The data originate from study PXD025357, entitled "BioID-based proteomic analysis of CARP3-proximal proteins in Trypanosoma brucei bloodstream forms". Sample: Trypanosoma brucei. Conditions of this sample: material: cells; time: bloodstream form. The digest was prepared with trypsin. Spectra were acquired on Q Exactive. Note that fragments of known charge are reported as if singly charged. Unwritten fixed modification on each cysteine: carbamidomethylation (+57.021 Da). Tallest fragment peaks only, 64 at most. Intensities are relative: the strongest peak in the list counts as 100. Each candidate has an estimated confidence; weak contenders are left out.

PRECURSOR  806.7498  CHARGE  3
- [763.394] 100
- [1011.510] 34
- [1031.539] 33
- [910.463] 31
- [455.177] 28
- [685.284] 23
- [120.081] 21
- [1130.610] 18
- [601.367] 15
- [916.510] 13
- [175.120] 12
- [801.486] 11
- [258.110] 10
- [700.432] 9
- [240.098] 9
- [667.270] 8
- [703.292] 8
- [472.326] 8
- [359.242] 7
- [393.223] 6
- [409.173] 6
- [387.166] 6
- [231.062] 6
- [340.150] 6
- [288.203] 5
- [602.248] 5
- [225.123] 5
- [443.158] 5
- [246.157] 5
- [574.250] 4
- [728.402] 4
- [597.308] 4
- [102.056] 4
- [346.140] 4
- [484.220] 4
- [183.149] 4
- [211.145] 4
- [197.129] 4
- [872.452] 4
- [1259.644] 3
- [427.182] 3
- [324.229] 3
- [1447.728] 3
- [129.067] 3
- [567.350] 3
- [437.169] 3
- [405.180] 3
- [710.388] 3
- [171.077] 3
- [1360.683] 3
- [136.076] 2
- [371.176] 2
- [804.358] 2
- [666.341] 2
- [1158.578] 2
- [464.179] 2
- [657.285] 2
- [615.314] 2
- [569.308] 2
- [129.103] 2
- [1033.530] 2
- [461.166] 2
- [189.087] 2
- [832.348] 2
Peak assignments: {"y1": 175.120, "y2": 288.203, "y3": 359.242, "y4": 472.326, "y5": 601.367, "y6": 700.432, "y7": 801.486, "y8": 916.510, "y9": 1031.539, "y10": 1130.610, "y11": 1259.644, "y12": 1360.683, "y13": 1447.728, "b2": 258.110, "b3": 405.180, "b5": 615.314, "b6": 728.402, "b8": 872.452, "b2-H2O": 240.098, "b3-H2O": 387.166, "b4-H2O": 484.220, "b5-H2O": 597.308, "b6-H2O": 710.388, "a1": 102.056, "internal PLL": 324.229, "internal PLLSGV": 567.350, "imm F": 120.081}
Sequence: EQFPLLSGVSTEVDDTVELALR
Match confidence: 0.99
Competing matches: none close
Formula: C106H172N26O38 | Mass error: -2.1 ppm | Share of listed intensity explained: 40% | Organism: Trypanosoma brucei | Observed mass: 2417.228 Da